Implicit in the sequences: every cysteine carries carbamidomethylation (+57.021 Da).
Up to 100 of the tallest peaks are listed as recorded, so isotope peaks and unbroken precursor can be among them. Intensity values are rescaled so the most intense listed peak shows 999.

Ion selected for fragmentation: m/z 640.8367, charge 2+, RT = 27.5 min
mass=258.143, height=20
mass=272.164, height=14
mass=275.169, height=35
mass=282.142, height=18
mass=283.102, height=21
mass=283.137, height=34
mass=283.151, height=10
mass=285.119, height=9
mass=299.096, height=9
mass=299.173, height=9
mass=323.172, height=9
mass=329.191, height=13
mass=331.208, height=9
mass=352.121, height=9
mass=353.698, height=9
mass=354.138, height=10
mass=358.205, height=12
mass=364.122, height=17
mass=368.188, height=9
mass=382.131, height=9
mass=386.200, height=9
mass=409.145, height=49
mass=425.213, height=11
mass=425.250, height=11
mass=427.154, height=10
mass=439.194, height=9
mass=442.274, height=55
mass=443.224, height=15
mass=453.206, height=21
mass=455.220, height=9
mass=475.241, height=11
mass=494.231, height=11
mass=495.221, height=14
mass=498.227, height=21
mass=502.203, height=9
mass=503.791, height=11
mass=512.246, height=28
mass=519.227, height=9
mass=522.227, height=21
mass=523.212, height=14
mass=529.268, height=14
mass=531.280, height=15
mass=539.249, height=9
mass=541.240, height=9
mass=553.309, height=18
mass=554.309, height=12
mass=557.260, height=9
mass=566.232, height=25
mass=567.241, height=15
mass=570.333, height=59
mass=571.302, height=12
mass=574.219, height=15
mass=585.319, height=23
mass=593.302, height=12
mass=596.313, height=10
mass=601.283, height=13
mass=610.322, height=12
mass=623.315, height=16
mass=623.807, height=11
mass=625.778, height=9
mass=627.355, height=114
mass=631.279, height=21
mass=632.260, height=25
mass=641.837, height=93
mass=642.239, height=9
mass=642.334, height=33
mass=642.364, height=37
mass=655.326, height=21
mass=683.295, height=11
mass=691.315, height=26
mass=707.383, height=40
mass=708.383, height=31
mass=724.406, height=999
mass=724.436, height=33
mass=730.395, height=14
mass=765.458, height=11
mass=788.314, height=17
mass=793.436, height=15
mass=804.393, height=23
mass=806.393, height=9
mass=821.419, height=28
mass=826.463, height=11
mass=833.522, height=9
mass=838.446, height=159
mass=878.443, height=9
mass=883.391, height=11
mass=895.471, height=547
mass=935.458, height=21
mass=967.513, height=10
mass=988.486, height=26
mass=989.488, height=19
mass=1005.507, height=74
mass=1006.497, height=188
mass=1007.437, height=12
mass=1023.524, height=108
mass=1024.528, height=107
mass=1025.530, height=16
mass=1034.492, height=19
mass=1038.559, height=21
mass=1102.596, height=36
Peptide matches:
- SGLQGNPGQLGPR | 0.99
Modified residues: none
Molecular formula: C53H89N19O18
Monoisotopic mass: 1279.6633 Da
Precursor error: -3.5 ppm
Share of listed intensity explained: 68%
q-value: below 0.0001
From protein: Complement C1q subcomponent subunit B (C1QB, C0HBS7)
Precursor neutral mass: 1279.659 Da
Order not fixed by the main ion series: S1-L3, G11-R13
Fragment ions: b3+ 258.143 | int PGQ 283.137 | y3+ 329.191 | a4+ 358.205 | b4-H2O+ 368.188 | b4+ 386.200 | b5-H2O+ 425.213 | y4-NH3+ 425.250 | y4+ 442.274 | b5+ 443.224 | a6+ 529.268 | b6-H2O+ 539.249 | y5-NH3+ 553.309 | y5-NH3+ 13C 554.309 | b6+ 557.260 | y5+ 570.333 | y6-NH3+ 610.322 | y6+ 627.355 | y7-NH3+ 707.383 | y7-NH3+ 13C 708.383 | y7+ 724.406 | y8-NH3+ 821.419 | y8+ 838.446 | y9-NH3+ 878.443 | y9+ 895.471 | b10-NH3+ 935.458 | y10-NH3+ 1006.497 | y10+ 1023.524 | y10+ 13C 1024.528 | y10+ 13C2 1025.530

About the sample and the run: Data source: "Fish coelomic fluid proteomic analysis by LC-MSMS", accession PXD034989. The sample was digested using trypsin. Source instrument: timsTOF Pro.